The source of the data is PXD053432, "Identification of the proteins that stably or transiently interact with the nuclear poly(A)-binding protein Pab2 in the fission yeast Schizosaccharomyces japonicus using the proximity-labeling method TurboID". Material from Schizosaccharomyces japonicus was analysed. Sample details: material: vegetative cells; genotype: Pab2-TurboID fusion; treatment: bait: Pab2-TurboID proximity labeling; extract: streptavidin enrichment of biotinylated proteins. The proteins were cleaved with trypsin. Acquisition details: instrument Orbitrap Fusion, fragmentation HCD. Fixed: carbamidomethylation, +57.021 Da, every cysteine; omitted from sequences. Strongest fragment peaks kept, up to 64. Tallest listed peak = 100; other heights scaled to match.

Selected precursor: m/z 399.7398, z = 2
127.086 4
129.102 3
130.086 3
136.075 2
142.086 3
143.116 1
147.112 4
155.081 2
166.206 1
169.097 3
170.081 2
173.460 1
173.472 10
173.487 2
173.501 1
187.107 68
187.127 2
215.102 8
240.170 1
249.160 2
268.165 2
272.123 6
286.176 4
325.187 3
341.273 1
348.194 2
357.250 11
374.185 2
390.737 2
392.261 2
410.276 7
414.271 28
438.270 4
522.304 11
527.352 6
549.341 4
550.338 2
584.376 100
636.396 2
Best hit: DVGLGPLK, probability 99%
Modifications: none | Chemical formula: C36H63N9O11 | Monoisotopic mass: 797.4647 Da | Intensity explained: 78% | Protein match: Nucleoporin Nup61 (nup61, B6K6F2) | Location: 403-410 | Protein's organism: Schizosaccharomyces japonicus | Precursor neutral mass: 797.465 Da | Stretches of unproven order: D1-V2, P6-L7
Fragment annotation: y6 (584.376), a2 (187.107), y4 (414.271), y3 (357.250), b2 (215.102), b3 (272.123), y5 (527.352), internal GP-28 (127.086), y1 (147.112), internal GLGP (325.187), y1-18 (129.102), y1-17 (130.086), internal LGP (268.165), internal GP (155.081), precursor-18^2 (390.737)